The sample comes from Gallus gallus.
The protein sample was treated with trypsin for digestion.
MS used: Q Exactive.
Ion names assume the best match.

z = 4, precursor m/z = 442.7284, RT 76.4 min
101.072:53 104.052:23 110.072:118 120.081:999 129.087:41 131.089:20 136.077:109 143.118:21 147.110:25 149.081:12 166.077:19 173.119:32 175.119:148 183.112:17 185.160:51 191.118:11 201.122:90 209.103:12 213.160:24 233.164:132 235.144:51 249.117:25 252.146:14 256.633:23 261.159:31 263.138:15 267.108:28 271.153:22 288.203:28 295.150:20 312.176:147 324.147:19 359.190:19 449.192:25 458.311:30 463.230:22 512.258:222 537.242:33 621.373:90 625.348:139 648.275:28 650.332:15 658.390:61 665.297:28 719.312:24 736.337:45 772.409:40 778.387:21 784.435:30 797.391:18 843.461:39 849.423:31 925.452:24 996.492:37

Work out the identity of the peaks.
mz,ion
101.07,immonium Q
110.07,immonium H
120.08,immonium F
175.12,y1
209.10,int(HA)
233.16,a2
256.63,y4^2
261.16,b2
267.11,int(EH)
295.15,y2-NH3
312.18,y2
463.23,b8^2
512.26,y4
625.35,y5
772.41,y6
797.39,b7
843.46,y7
925.45,b8
996.49,b9

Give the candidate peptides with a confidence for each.
FLQEHAAQAFLAEHR - very strong, 99%

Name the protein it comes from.
peptidylprolyl isomerase (FKBP25, Q90ZK7), residues 29 to 43; number of other genes with the same peptide: 1.

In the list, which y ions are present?
y1, y2, y4, y5, y6 and y7.

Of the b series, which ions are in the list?
b2, b7, b8 and b9.